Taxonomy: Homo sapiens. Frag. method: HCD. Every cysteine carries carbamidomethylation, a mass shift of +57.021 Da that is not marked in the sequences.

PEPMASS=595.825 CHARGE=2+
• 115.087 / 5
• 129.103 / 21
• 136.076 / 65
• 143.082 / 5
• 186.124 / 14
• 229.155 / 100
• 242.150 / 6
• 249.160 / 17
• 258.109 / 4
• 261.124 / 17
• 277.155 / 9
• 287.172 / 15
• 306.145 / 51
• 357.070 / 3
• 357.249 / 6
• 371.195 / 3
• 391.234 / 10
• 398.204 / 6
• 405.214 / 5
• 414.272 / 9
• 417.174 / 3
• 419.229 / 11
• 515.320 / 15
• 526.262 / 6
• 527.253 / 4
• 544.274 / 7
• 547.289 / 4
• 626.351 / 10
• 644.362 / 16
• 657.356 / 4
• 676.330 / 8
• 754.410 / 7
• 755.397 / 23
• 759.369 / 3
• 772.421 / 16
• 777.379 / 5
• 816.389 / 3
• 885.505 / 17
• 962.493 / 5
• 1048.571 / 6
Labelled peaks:
* 229.155 = y2
* 357.249 = y3
* 414.272 = y4
* 515.320 = y5
* 644.362 = y6
* 772.421 = y7
* 885.505 = y8
* 1048.571 = y9
* 143.082 = b2
* 306.145 = b3
* 419.229 = b4
* 547.289 = b5
* 676.330 = b6
* 777.379 = b7
* 962.493 = b9
* 249.160 = y5-H2O²⁺
* 626.351 = y6-H2O
* 754.410 = y7-H2O
* 755.397 = y7-NH3
* 759.369 = b7-H2O
* 816.389 = b8-H2O
* 115.087 = a2
* 391.234 = a4
* 186.124 = int(GK)
* 242.150 = int(LQ)
* 258.109 = int(QE)
* 277.155 = int(YL)
* 287.172 = int(TGK)
* 371.195 = int(LQE)
* 405.214 = int(YLQ)
* 136.076 = immonium Y
First choice: AAYLQETGKPL, 99%
Mods: none; Theoretical neutral mass: 1189.6343 Da; Intensity explained: 87%; Cleavages seen: 8 of 10; Species: Homo sapiens; Neutral mass: 1189.635 Da; Residues whose order the peaks leave open: P10-L11